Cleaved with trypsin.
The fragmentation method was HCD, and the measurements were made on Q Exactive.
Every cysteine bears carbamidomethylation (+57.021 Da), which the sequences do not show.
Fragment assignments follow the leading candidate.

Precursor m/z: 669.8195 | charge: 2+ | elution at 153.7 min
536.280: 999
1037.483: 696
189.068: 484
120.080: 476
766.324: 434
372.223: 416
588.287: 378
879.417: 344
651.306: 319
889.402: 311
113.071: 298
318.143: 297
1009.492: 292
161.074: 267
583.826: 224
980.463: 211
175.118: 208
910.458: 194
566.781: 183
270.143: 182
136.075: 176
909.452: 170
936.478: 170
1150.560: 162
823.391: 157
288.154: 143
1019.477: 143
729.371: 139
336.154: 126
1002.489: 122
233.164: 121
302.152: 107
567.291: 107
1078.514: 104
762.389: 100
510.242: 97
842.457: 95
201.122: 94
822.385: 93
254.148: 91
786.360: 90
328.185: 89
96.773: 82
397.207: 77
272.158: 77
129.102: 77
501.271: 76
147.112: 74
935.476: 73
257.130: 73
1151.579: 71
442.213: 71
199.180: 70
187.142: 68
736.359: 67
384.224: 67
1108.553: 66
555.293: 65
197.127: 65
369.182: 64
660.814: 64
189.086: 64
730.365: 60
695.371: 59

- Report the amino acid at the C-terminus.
  Arginine, symbol R.

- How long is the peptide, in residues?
  The peptide has 12 residues.

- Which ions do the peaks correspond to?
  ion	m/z
y1	175.118
y4	536.280
y5	651.306
y7	879.417
y8	980.463
y9	1037.483
y10	1150.560
b2	189.068
b3	302.152
y9-H2O	1019.477
y9-H2O++	510.242
y10-H2O++	566.781
b5-H2O	442.213
b6-H2O	555.293
a2	161.074
precursor-H2O++	660.814
LGT-H2O internal	254.148
LGT internal	272.158
imm Y	136.075

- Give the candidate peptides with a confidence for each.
  - GMLGTLDDPYTR - confident

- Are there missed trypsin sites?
  Count: 0.

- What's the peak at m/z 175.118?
  The m/z 175.118 peak is y1, meaning the last residue (R), charge 1+.

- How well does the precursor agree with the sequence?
  Since the calculated m/z is 669.8216, the error works out to -3.1 ppm.

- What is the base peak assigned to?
  m/z 536.280: y4, the last 4 residues (PYTR), charge 1+.